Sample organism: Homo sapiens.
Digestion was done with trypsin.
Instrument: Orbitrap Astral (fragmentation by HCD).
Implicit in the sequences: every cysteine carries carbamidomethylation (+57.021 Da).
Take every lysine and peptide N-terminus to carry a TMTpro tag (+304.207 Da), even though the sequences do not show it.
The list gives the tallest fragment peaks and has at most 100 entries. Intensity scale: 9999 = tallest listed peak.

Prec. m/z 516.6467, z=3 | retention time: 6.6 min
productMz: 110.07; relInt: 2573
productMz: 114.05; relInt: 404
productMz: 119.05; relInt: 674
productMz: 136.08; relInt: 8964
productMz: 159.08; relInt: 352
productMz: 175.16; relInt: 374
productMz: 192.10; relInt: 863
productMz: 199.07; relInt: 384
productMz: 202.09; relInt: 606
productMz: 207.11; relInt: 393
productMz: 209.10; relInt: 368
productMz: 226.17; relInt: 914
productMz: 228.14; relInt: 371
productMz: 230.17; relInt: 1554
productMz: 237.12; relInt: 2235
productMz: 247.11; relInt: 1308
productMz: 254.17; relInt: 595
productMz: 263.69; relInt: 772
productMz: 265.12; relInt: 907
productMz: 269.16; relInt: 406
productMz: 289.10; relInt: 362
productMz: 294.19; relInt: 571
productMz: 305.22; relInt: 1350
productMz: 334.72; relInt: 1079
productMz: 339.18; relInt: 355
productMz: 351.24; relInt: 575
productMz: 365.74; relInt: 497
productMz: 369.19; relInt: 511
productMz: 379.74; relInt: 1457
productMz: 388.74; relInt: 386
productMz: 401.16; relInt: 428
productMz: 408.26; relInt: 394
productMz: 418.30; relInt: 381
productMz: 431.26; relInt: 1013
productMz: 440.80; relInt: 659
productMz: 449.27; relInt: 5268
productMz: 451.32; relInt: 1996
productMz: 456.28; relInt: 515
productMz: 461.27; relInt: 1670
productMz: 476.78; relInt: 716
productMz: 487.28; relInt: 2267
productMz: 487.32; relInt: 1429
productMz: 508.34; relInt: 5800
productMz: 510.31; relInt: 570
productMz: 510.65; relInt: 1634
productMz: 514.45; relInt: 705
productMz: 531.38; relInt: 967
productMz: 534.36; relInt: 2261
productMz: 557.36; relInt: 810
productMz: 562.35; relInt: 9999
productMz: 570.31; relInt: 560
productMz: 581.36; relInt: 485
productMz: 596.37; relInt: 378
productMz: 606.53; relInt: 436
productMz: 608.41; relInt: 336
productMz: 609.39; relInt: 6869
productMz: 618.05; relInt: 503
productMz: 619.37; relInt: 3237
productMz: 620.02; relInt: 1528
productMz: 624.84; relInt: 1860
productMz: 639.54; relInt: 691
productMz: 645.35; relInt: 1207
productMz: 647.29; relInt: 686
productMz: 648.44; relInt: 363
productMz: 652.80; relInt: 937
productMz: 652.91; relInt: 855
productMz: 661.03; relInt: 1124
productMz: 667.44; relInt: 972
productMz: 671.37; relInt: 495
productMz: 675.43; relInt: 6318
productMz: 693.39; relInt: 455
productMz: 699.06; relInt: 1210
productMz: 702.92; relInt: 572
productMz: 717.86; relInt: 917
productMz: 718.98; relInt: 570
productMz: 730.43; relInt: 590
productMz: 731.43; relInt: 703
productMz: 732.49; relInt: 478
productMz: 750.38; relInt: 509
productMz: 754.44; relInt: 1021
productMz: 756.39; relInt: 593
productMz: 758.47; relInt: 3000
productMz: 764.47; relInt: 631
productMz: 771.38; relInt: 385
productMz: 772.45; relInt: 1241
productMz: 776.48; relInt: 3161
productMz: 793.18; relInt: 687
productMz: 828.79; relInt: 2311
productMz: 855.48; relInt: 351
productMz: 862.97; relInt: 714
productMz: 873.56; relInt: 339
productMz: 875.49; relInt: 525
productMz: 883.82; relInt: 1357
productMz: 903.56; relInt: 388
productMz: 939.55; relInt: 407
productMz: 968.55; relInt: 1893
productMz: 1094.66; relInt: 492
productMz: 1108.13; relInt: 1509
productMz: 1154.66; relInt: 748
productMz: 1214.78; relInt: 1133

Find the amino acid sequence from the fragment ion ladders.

A precursor at m/z 516.6467 with charge 3+ means a neutral mass of 1546.918 Da.

y series from the C-terminal end, starting value H2O + H+ (19.018):
y1 451.32: +432.30 = K(+304.21)
y2 508.34: +57.02 = G
y3 609.39: +101.05 = T
y4 772.45: +163.06 = Y
How far from the last y ion to MH+? 775.48 = a stretch of undetermined residues

Reading the b ions from the N-terminus, with a proton (1.007) as the start:
b2 449.27: +448.26 = a gap, perhaps G + S, after taking off the terminal +304.21
b3 562.35: +113.08 = L/I
b4 675.43: +113.08 = L/I
b5 776.48: +101.05 = T
b6 939.55: +163.07 = Y
Remainder from the last b ion to MH+ minus water: 590.36 = a stretch of undetermined residues

Partial sequence: [gap 448.26]LLTYTGK. Each L may be isoleucine.

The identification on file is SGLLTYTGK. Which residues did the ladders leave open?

[+304.2071]-SG accounts for the 448.26 gap (calc. 448.261).
The peptide's calculated mass is 1546.922 Da.

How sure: 99%
Fragment matches: b3 at 562.35, immonium Y at 136.08, y3 at 609.39, b4 at 675.43, y2 at 508.34, b2 at 449.27, b5 at 776.48, b5-H2O at 758.47, a3 at 534.36, internal TY-CO at 237.12, y1 at 451.32, prec-H2O+++ at 510.65, cleaved tag at 305.22, internal TY-H2O at 247.11, y4 at 772.45, y4-H2O at 754.44, b2-H2O at 431.26, internal TY at 265.12, b6 at 939.55, internal TG at 159.08, y5-H2O at 855.48